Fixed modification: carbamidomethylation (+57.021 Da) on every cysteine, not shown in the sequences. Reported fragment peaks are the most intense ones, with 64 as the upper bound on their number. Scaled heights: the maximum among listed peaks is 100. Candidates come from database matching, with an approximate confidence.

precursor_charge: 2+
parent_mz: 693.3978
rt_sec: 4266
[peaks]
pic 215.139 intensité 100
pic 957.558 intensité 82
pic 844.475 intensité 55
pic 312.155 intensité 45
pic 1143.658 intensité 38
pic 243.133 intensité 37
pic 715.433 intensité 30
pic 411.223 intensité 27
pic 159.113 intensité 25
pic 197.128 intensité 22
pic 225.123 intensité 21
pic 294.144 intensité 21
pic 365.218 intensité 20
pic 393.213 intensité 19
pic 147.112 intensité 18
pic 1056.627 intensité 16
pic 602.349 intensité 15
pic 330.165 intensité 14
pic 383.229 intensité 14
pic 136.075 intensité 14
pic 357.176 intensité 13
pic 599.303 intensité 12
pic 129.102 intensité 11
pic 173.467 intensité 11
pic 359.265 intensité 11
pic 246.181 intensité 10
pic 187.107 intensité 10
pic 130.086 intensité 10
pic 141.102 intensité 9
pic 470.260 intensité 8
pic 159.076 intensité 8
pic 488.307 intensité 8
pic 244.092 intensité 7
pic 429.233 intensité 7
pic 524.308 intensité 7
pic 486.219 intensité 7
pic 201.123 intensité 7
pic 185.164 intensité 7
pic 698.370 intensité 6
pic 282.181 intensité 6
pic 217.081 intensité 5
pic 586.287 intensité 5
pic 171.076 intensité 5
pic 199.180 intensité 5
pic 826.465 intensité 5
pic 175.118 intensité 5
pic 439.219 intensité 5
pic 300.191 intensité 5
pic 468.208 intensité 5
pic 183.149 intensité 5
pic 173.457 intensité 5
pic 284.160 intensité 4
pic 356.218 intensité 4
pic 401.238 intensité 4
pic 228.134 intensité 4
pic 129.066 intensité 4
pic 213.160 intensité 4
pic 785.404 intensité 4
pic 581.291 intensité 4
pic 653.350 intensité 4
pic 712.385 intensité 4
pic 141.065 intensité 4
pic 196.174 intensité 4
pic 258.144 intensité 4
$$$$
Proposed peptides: {"ELSVLELNELVK": 0.99}
PTMs: none
Mass error: -0.2 ppm
Matched intensity: 75%
Cleavages seen: 10 of 11
Observed mass: 1384.781 Da
Residues whose order the peaks leave open: E1-L2
Peak labels: 215.139 = a2; 957.558 = y8; 844.475 = y7; 312.155 = b3-H2O; 1143.658 = y10; 243.133 = b2; 715.433 = y6; 411.223 = b4-H2O; 159.113 = internal SV-CO; 225.123 = b2-H2O; 147.112 = y1; 1056.627 = y9; 602.349 = y5; 330.165 = b3; 357.176 = internal ELN; 129.102 = y1-H2O; 359.265 = y3; 246.181 = y2; 187.107 = internal SV; 130.086 = y1-NH3; 470.260 = internal LELN; 488.307 = y4; 244.092 = internal NE; 429.233 = b4; 524.308 = b5-H2O; 486.219 = internal ELNE; 201.123 = internal LS; 185.164 = internal VL-CO; 282.181 = internal LSV-H2O; 826.465 = y7-H2O; 300.191 = internal LSV; 356.218 = internal LEL; 401.238 = a4; 228.134 = internal LN; 213.160 = internal VL; 653.350 = b6-H2O

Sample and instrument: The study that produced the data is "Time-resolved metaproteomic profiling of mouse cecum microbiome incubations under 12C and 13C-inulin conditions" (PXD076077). Cleavage enzyme: trypsin. Note that the data were acquired on Orbitrap Fusion with HCD fragmentation.